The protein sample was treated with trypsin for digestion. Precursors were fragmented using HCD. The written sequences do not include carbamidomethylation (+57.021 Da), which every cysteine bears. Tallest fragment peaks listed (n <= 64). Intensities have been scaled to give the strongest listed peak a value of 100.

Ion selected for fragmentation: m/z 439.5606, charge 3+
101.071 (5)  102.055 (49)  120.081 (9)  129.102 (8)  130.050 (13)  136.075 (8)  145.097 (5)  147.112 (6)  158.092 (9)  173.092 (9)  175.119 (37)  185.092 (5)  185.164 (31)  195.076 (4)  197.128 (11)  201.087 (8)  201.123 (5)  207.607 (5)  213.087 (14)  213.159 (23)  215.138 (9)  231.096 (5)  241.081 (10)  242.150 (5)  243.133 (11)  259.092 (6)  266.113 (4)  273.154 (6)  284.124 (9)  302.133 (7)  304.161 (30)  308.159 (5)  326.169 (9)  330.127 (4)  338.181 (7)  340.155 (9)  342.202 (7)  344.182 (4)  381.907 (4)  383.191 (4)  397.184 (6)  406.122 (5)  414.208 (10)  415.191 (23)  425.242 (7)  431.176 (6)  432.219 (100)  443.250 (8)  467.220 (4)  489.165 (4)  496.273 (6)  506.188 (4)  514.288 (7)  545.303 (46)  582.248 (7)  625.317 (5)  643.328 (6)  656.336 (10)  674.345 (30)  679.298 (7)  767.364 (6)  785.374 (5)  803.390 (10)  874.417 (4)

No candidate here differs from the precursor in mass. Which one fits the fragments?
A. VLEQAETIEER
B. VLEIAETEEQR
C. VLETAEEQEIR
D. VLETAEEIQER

Final answer: D, VLETAEEIQER.

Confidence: very high
Annotation: 101.071 (immonium Q), 102.055 (immonium E), 145.097 (TA-CO internal), 158.092 (y1-NH3), 173.092 (TA internal), 175.119 (y1), 185.164 (a2), 201.087 (AE internal), 207.607 (y3-H2O++), 213.087 (ET-H2O internal), 213.159 (b2), 215.138 (LE-CO internal), 231.096 (ET internal), 241.081 (EE-H2O internal), 242.150 (IQ internal), 243.133 (LE internal), 259.092 (EE internal), 273.154 (y4++), 284.124 (ETA-H2O internal), 302.133 (ETA internal), 304.161 (y2), 326.169 (LET-H2O internal), 330.127 (AEE internal), 342.202 (b3), 344.182 (LET internal), 414.208 (y3-H2O), 415.191 (y3-NH3), 425.242 (b4-H2O), 431.176 (ETAE internal), 432.219 (y3), 443.250 (b4), 496.273 (b5-H2O), 514.288 (b5), 545.303 (y4), 625.317 (b6-H2O), 643.328 (b6), 656.336 (y5-H2O), 674.345 (y5), 785.374 (y6-H2O), 803.390 (y6), 874.417 (y7)